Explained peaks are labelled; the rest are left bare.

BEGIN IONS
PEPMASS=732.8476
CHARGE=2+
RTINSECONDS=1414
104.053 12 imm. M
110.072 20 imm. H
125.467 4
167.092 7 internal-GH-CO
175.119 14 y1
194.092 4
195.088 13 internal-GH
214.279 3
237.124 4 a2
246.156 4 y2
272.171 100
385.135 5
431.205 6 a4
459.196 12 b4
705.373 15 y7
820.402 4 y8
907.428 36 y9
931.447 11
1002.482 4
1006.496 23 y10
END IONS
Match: TYGHVSDGMIASAR - fairly confident, 90%
Monoisotopic mass: 1463.6827 Da | Precursor mass error: -1.4 ppm | From protein: Phenylalanine--tRNA ligase beta subunit (pheT, A0AAJ5VDG8) | Position in protein: 115-128 | Observed mass: 1463.681 Da

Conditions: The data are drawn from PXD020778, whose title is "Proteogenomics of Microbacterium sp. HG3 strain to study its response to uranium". Species sampled: Microbacterium sp. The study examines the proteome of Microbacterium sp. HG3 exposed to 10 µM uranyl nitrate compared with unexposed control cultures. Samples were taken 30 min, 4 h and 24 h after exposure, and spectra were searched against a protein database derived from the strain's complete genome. Recorded for this sample: strain: HG3. Digested with trypsin. Instrument = Q Exactive HF.